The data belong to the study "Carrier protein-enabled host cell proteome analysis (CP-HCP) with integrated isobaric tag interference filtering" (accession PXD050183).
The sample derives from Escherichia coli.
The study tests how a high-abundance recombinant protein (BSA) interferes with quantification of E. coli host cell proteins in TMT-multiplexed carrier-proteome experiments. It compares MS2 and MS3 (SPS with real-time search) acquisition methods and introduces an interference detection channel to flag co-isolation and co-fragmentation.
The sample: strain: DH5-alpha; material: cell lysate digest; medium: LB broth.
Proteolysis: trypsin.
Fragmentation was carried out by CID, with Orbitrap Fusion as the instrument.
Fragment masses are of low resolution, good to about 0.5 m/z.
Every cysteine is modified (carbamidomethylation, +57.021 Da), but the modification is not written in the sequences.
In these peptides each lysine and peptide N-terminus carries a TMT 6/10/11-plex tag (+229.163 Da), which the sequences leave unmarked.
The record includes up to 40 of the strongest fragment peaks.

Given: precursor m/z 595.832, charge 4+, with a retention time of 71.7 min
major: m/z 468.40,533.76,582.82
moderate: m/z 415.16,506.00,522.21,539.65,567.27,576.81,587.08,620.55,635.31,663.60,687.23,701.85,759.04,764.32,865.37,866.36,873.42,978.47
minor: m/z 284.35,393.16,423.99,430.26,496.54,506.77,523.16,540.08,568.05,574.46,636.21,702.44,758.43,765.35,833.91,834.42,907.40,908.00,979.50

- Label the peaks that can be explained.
  284.35 (b3++) | 393.16 (y3) | 415.16 (b5++) | 430.26 (b2) | 468.40 (b8+++) | 506.00 (b9+++) | 522.21 (y4) | 523.16 (y4 isotope) | 539.65 (b10+++) | 567.27 (b3) | 582.82 (b11+++) | 620.55 (b12+++) | 635.31 (y5) | 636.21 (y5 isotope) | 663.60 (b13+++) | 687.23 (b14+++) | 701.85 (b8++) | 758.43 (b9++) | 764.32 (y6) | 765.35 (y6 isotope) | 834.42 (y12++) | 865.37 (y7) | 866.36 (y7 isotope) | 873.42 (b11++) | 907.40 (y13++) | 978.47 (y8) | 979.50 (y8 isotope)

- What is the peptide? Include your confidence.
  - VTHFDKTDITELEAFR: 99%

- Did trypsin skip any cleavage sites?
  missed=1; after K6.

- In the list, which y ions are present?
  y3, y4, y5, y6, y7, y8, y12 and y13.